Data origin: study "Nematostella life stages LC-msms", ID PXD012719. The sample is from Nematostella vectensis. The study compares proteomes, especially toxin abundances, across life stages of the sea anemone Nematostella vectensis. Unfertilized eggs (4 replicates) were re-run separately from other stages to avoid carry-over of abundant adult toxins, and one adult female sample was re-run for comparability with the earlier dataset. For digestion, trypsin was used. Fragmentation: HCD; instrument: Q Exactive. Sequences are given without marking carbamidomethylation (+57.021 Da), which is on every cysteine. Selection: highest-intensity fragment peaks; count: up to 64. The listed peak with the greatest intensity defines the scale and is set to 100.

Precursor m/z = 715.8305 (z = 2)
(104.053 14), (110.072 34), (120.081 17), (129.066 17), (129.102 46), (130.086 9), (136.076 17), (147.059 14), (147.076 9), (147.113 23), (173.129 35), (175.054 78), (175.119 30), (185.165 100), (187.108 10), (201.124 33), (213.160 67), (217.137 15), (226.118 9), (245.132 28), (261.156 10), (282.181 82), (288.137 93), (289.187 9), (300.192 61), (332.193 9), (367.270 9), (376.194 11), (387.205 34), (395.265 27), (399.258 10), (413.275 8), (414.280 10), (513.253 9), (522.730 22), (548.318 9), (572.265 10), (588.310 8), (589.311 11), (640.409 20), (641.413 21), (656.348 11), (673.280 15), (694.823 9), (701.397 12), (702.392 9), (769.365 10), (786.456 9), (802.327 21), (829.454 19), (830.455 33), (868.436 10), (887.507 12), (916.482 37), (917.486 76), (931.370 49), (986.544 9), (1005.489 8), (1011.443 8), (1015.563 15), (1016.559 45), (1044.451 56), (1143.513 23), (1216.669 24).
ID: [Carbamyl]-MLVIEECHNSR
Confidence in the match: 0.75
Other possibilities: something unlisted - 0.25
Neutral mass: 1429.646 Da
Ion assignments: 175.119: y1 | 376.194: y3 | 513.253: y4 | 673.280: y5 | 802.327: y6 | 931.370: y7 | 1044.451: y8 | 522.730: y8^2 | 1143.513: y9 | 572.265: y9^2 | 175.054: b1 | 288.137: b2 | 387.205: b3 | 147.059: a1 | 104.053: M immonium | 110.072: H immonium